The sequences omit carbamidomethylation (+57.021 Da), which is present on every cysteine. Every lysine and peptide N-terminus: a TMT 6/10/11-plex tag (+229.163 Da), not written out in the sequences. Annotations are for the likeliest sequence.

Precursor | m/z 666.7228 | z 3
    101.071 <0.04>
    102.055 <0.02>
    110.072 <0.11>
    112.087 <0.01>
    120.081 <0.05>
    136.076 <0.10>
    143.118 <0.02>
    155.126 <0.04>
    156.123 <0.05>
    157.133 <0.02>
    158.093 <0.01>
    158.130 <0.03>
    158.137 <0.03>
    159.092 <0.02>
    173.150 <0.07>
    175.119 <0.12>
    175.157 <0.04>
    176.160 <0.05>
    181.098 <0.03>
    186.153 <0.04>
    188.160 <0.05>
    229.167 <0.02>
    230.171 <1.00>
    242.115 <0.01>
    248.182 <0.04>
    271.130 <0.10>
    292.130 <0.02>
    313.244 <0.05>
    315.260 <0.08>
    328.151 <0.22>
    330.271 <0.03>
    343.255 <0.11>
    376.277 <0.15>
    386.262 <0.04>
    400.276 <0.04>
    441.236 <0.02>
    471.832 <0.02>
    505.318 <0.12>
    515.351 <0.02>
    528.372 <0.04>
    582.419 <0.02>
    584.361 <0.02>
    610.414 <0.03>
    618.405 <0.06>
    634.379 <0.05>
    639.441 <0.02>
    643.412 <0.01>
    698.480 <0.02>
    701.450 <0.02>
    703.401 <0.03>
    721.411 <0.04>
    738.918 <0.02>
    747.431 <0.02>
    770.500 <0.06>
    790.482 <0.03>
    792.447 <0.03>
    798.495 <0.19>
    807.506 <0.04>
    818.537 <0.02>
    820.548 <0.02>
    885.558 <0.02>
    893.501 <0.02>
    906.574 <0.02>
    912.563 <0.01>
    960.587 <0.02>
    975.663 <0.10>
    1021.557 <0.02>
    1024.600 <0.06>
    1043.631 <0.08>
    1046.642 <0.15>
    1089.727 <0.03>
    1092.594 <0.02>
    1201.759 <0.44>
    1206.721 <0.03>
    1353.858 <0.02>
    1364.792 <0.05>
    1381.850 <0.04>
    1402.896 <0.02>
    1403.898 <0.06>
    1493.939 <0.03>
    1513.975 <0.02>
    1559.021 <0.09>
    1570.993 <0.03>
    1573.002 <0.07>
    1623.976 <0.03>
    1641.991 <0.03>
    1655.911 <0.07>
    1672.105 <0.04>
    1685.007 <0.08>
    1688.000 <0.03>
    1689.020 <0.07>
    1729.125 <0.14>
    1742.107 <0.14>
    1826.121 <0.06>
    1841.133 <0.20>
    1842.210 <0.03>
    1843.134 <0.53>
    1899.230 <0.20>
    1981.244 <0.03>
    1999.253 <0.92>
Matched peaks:
101.071 → immonium Q
112.087 → immonium R-NH3
120.081 → immonium F
136.076 → immonium Y
158.093 → y1-NH3
175.119 → y1
230.171 → whole tag
315.260 → a1
343.255 → b1
515.351 → y2-NH3
634.379 → b3
643.412 → y3-NH3
703.401 → b4-H2O
721.411 → b4
790.482 → y4-NH3
792.447 → b5
807.506 → y4
893.501 → b6
906.574 → y5
960.587 → y6-NH3
1021.557 → b7
1092.594 → b8
1206.721 → y8
1364.792 → y10
1655.911 → y12
Top candidate: LYQSATQAVFQKR, 90%
Elemental formula: C85[13C]8H150N22[15N]2O24
Monoisotopic mass: 1997.1464 Da
Intensity explained: 26%
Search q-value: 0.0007

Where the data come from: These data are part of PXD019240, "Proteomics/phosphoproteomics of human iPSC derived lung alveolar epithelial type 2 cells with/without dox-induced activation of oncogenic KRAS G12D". Sample origin: Homo sapiens. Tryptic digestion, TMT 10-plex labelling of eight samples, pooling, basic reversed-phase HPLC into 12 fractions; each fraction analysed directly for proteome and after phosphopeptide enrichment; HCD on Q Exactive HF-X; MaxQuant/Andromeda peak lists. Conditions of this sample: strain: iPSC line with NKX2-1 GFP and SFTPC tdTomato reporters; material: iPSC-derived alveolar epithelial type 2 cells; genotype: doxycycline-inducible KRAS G12D in AAVS1; extract: whole proteome; tmt mix: doxycycline vs vehicle. Proteins were subjected to digestion with trypsin. Instrument of acquisition: Q Exactive HF-X. These are deconvoluted peaks, so an ion of higher charge, the precursor included, can appear at its 1+ m/z.